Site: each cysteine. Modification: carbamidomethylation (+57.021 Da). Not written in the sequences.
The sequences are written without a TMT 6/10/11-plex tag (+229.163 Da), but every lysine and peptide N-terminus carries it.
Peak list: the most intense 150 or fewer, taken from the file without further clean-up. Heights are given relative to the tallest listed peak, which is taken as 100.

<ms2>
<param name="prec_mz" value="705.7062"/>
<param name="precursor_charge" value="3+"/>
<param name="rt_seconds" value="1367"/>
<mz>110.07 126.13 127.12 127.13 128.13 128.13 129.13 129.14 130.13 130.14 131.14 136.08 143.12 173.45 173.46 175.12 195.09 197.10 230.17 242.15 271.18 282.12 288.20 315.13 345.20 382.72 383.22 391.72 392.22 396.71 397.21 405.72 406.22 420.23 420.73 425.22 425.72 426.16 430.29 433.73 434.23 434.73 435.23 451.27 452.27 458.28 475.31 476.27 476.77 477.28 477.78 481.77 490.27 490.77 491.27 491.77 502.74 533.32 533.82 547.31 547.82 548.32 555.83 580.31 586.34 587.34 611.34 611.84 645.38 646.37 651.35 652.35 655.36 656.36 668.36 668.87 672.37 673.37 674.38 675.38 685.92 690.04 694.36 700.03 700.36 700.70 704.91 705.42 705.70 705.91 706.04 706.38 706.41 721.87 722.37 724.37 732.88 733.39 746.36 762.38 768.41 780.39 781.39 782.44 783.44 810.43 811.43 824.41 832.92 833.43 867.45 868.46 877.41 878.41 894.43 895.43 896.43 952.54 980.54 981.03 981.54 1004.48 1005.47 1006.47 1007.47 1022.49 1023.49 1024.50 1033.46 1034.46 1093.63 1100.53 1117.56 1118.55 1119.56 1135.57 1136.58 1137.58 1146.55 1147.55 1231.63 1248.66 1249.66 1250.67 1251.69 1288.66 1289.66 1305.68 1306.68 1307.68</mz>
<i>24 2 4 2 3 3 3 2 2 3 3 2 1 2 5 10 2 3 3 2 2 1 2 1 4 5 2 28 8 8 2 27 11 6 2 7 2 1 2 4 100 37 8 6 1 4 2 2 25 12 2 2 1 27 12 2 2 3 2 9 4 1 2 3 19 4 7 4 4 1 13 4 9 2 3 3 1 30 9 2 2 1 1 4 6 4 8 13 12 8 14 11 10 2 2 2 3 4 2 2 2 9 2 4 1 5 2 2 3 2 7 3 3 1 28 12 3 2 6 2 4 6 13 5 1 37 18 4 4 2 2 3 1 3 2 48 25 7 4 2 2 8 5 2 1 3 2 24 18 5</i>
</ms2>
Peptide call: DIQSHGIIQNEAEYLR
Confidence: 99%
PTMs: only the fixed ones
Elemental formula: C89[13C]4H148N25[15N]O30
Monoisotopic mass: 2114.0959 Da
Error: +0.4 ppm
Bond coverage: 15 of 15
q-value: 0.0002
From protein: F-actin-capping protein subunit alpha-3 (CAPZA3, Q96KX2)
Protein's organism: Homo sapiens
Fragment assignments: 175.12 y1, 288.20 y2, 451.27 y3, 580.31 y4, 651.35 y5, 780.39 y6, 894.43 y7, 1022.49 y8, 1135.57 y9, 1248.66 y10, 1305.68 y11, 721.87 y12²⁺, 345.20 b1, 458.28 b2, 586.34 b3, 673.37 b4, 810.43 b5, 405.72 b5²⁺, 867.45 b6, 434.23 b6²⁺, 980.54 b7, 490.77 b7²⁺, 547.31 b8²⁺, 611.34 b9²⁺, 668.36 b10²⁺, 732.88 b11²⁺, 768.41 b12²⁺, 832.92 b13²⁺, 271.18 y2-NH3, 762.38 y6-H2O, 877.41 y7-NH3, 1004.48 y8-H2O, 1005.47 y8-NH3, 502.74 y8-H2O²⁺, 1117.56 y9-H2O, 1118.55 y9-NH3, 1231.63 y10-NH3, 1288.66 y11-NH3, 655.36 b4-H2O, 396.71 b5-H2O²⁺, 425.22 b6-H2O²⁺, 481.77 b7-H2O²⁺, 724.37 b11-NH3²⁺, 824.41 b13-NH3²⁺, 430.29 a2, 645.38 a4, 952.54 a7, 700.03 precursor-NH3³⁺, 705.70 precursor³⁺, 195.09 HG internal, 242.15 IQ internal, 282.12 SHG internal, 315.13 NEA internal, 110.07 imm. H, 136.08 imm. Y, 230.17 intact tag, 126.13 reporter, 127.12 reporter, 127.13 reporter, 128.13 reporter, 128.13 reporter, 129.13 reporter, 129.14 reporter, 130.13 reporter, 130.14 reporter, 131.14 reporter, 397.21 b5-H2O²⁺ iso1, 406.22 b5²⁺ iso1, 425.72 b6-H2O²⁺ iso1, 434.73 b6²⁺ iso1, 435.23 b6²⁺ iso2, 452.27 y3 iso1, 491.27 b7²⁺ iso1, 491.77 b7²⁺ iso2, 547.82 b8²⁺ iso1, 548.32 b8²⁺ iso2, 587.34 b3 iso1, 611.84 b9²⁺ iso1, 652.35 y5 iso1, 656.36 b4-H2O iso1, 668.87 b10²⁺ iso1, 674.38 b4 iso1, 675.38 b4 iso2, 700.36 precursor-NH3³⁺ iso1, 700.70 precursor-NH3³⁺ iso2, 706.04 precursor³⁺ iso1, 722.37 y12²⁺ iso1, 733.39 b11²⁺ iso1, 781.39 y6 iso1, 811.43 b5 iso1, 833.43 b13²⁺ iso1, 868.46 b6 iso1, 878.41 y7-NH3 iso1, 895.43 y7 iso1, 896.43 y7 iso2, 981.54 b7 iso1, 1006.47 y8-NH3 iso1, 1007.47 y8-NH3 iso2, 1023.49 y8 iso1, 1024.50 y8 iso2, 1119.56 y9-NH3 iso1, 1136.58 y9 iso1, 1137.58 y9 iso2, 1249.66 y10 iso1, 1250.67 y10 iso2, 1289.66 y11-NH3 iso1, 1306.68 y11 iso1, 1307.68 y11 iso2

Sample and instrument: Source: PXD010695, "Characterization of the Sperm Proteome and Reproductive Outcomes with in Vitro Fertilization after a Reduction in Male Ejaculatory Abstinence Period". The sample under study is from Homo sapiens. Enzyme: trypsin. Instrument used: Orbitrap Fusion. Fragmentation used: HCD.